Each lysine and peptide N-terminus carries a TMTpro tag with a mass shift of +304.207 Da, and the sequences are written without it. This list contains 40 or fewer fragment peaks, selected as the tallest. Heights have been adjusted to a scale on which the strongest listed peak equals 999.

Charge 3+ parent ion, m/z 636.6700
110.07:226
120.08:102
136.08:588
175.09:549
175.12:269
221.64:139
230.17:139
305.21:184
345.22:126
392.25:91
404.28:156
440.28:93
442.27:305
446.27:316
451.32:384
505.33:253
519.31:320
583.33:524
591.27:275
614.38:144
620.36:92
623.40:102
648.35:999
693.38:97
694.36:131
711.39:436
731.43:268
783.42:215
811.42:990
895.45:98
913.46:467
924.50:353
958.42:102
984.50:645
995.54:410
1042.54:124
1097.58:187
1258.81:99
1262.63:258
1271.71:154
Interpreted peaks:
110.07  immonium H
136.08  immonium Y
175.12  y1
305.21  cleaved tag
345.22  y3
404.28  b1
446.27  y4
519.31  b2
583.33  y5
620.36  a3
648.35  b3
693.38  y6-H2O
694.36  y6-NH3
711.39  y6
783.42  a4
811.42  b4
895.45  y7-H2O
913.46  y7
924.50  b5
984.50  y8
995.54  b6
1097.58  y9
Best match: VDEYLAW(+15.99)QHTGLR
P(correct): 0.90
Elemental formula: C80[13C]7H131N21[15N]2O25; Theoretical neutral mass: 1906.9862 Da; Precursor error: +1.0 ppm; Intensity explained: 69%; Backbone bonds with an ion: 11 of 12; Species: Mus musculus; Residues whose order the peaks leave open: G11-L12

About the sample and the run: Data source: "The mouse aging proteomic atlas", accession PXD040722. Sample origin: Mus musculus. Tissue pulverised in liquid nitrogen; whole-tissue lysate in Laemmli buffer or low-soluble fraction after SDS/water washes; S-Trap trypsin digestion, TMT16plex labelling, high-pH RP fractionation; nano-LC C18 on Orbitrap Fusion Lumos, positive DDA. Experimental condition: strain: C57BL/6J; genotype: wild type; mixed in run: ages 6, 15, 24 and 30 months. Protease for the digest: trypsin. The measurements were made on Orbitrap Fusion Lumos.